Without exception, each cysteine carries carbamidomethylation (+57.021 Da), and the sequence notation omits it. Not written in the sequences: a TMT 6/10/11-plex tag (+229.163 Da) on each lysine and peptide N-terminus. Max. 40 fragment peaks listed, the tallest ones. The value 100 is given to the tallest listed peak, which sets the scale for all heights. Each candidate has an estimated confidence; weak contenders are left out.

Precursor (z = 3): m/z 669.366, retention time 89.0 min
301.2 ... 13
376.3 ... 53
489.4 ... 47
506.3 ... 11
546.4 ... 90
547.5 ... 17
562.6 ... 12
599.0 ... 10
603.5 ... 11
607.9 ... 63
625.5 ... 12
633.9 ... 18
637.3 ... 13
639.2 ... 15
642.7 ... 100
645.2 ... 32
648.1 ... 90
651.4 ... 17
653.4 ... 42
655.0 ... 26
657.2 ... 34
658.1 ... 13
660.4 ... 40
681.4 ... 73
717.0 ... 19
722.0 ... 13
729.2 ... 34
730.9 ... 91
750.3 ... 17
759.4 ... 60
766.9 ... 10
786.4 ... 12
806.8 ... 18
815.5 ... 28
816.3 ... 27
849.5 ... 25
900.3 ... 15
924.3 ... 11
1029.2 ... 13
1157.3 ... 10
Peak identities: 376.3 y1; 489.4 y2; 546.4 y3; 849.5 y6; 301.2 b1; 607.9 b10^2+; 681.4 b11^2+; 730.9 b12^2+; 759.4 b13^2+; 506.3 b8-H2O^2+; 599.0 b10-H2O^2+; 722.0 b12-H2O^2+; 750.3 b13-H2O^2+; 806.8 b14-H2O^2+; 547.5 y3 iso1
Candidate sequences:
1. APGMNSLEQGM[+15.9949]VGLK (99%)
PTMs: oxidation on M11
Chemical formula: C80[13C]8H150N20[15N]2O26S2
Monoisotopic mass: 2005.0742 Da
Cleavages seen: 7 of 14
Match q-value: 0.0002
From protein: YTH domain-containing family protein 1 (YTHDF1, Q9BYJ9)
Position in protein: 177-191
Neutral mass: 2005.076 Da
Residues whose order the peaks leave open: P2-Q9

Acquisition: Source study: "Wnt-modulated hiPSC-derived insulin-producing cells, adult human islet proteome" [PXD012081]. The sample analysed here came from Homo sapiens. The sample: run type: fraction series; material: hiPSC-derived pancreatic endocrine cells and adult pancreatic islets (mixed in TMT pool); extract: basic pH reversed-phase peptide fraction. enzyme=trypsin. Which instrument and fragmentation? Orbitrap Fusion and CID. The fragment scans are low resolution (about ±0.5 m/z).